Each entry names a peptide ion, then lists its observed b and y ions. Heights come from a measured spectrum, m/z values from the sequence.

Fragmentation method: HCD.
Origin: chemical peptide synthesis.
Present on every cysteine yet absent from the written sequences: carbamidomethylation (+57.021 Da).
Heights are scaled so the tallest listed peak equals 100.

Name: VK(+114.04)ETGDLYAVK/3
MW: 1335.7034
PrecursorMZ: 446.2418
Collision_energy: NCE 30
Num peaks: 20
147.113 47 y(1)
240.644 8 y(4) 2+
246.181 39 y(2)
297.186 6 y(5) 2+
315.166 4 b(5) 2+
317.218 64 y(3)
342.214 16 b(2)
372.680 4 b(6) 2+
471.256 18 b(3)
480.282 100 y(4)
572.304 9 b(4)
593.366 32 y(5)
619.325 4 y(10) 2+
629.325 15 b(5)
708.393 15 y(6)
744.352 53 b(6)
765.414 25 y(7)
857.436 17 b(7)
866.462 9 y(8)
995.504 4 y(9)

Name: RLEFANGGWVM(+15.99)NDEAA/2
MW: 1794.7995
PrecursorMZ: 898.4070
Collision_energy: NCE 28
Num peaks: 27
161.092 8 y(2)
270.192 6 b(2)
290.135 5 y(3)
399.235 20 b(3)
405.162 2 y(4)
516.257 9 b(9) 2+
519.205 6 y(5)
546.303 14 b(4)
565.791 7 b(10) 2+
617.341 28 b(5)
639.308 10 b(11) 2+
666.240 15 y(6)
696.330 4 b(12) 2+
731.383 34 b(6)
753.843 17 b(13) 2+
765.308 6 y(7)
788.405 13 b(7)
818.365 14 b(14) 2+
845.426 27 b(8)
853.883 4 b(15) 2+
951.388 2 y(8)
1031.506 68 b(9)
1130.574 100 b(10)
1277.609 37 b(11)
1391.652 8 b(12)
1506.679 5 b(13)
1635.722 2 b(14)

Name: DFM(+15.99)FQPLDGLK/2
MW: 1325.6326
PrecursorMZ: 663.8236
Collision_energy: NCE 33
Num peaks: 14
147.113 11 y(1)
260.197 2 y(2)
263.103 14 b(2)
317.218 21 y(3)
410.138 42 b(3)
432.245 12 y(4)
532.776 4 y(9) 2+
545.329 4 y(5)
557.206 4 b(4)
642.382 100 y(6)
685.265 1 b(5)
770.441 10 y(7)
917.509 35 y(8)
1064.544 7 y(9)

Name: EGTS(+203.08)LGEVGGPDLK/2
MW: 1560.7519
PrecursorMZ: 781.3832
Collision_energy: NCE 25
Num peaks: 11
147.113 8 y(1)
260.197 10 y(2)
288.119 8 b(3)
472.277 9 y(4)
492.772 2 y(10) 2+
529.298 16 y(5)
586.320 57 y(6)
685.388 32 y(7)
814.430 14 y(8)
871.452 100 y(9)
984.536 14 y(10)

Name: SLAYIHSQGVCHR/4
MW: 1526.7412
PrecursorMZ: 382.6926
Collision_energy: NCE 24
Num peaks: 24
175.119 8 y(1)
201.123 24 b(2)
236.608 5 y(3) 2+
272.160 2 b(3)
286.142 2 y(4) 2+
312.178 9 y(2)
314.653 4 y(5) 2+
327.487 9 y(8) 3+
365.182 20 y(9) 3+
378.682 2 y(6) 2+
419.537 24 y(10) 3+
422.198 13 y(7) 2+
443.216 100 y(11) 3+
472.209 39 y(3)
480.910 1 y(12) 3+
490.728 66 y(8) 2+
547.270 66 y(9) 2+
571.277 3 y(4)
628.298 11 y(5)
628.801 34 y(10) 2+
664.320 10 y(11) 2+
756.357 5 y(6)
843.389 17 y(7)
980.448 2 y(8)

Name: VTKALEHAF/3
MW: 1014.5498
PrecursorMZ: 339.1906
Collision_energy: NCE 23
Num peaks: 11
166.086 30 y(1)
201.123 2 b(2)
237.123 5 y(2)
374.182 3 y(3)
390.224 5 b(7) 2+
408.224 14 y(7) 2+
425.743 2 b(8) 2+
458.748 100 y(8) 2+
503.225 5 y(4)
616.309 6 y(5)
687.346 38 y(6)

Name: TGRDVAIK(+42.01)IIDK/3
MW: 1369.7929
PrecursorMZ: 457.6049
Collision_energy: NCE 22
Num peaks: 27
147.113 8 y(1)
215.606 2 b(4) 2+
244.658 4 y(4) 2+
262.140 20 y(2)
265.140 5 b(5) 2+
300.659 20 b(6) 2+
329.710 24 y(5) 2+
357.201 9 b(7) 2+
375.224 24 y(3)
386.252 42 y(6) 2+
421.771 9 y(7) 2+
430.204 5 b(4)
442.253 37 b(8) 2+
488.308 61 y(4)
498.795 10 b(9) 2+
529.273 18 b(5)
555.338 2 b(10) 2+
600.310 100 b(6)
606.869 1 y(10) 2+
612.851 2 b(11) 2+
635.380 6 y(11) 2+
658.413 93 y(5)
713.394 20 b(7)
771.497 43 y(6)
842.535 6 y(7)
883.500 11 b(8)
996.584 3 b(9)